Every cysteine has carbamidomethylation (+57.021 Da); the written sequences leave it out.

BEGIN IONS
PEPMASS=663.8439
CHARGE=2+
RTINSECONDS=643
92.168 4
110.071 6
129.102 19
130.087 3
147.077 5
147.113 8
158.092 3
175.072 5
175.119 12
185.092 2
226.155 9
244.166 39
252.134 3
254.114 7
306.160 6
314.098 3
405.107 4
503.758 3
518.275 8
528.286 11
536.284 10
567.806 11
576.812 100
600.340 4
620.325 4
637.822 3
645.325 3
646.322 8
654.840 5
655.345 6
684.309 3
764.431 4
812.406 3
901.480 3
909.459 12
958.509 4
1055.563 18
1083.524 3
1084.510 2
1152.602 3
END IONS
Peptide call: SSPPGHYTQKPK
Probability correct: 0.99
PTMs: none | Chemical formula: C59H91N17O18 | Calculated monoisotopic mass: 1325.6728 Da | Precursor mass error: +0.3 ppm | Intensity explained: 75% | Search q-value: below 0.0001 | Protein: OCIA domain-containing protein 1 (Ociad1, Q9CRD0) | Position in protein: 122-133 | Residues the ladder does not order: Y7-K10
Marked peaks: imm H 110.071 | y1-H2O 129.102 | y1-NH3 130.087 | a2 147.077 | y1 147.113 | b2 175.072 | int SP 185.092 | y2-H2O 226.155 | y2 244.166 | int PPG 252.134 | b3-H2O 254.114 | y9^2 528.286 | y10-H2O^2 567.806 | y10^2 576.812 | y11^2 620.325 | precursor-H2O^2 654.840 | precursor-H2O^2 M+1 655.345 | int PGHYTQ 684.309 | y6 764.431 | y7 901.480 | y8 958.509 | y9 1055.563 | b10 1083.524

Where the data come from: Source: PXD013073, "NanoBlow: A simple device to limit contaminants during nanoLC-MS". Sampled organism(s): Mus musculus. Experimental condition: material: brain tryptic digest; dose: 100 ng peptide injected. The protease used was trypsin. How were the spectra acquired? On Q Exactive, using HCD.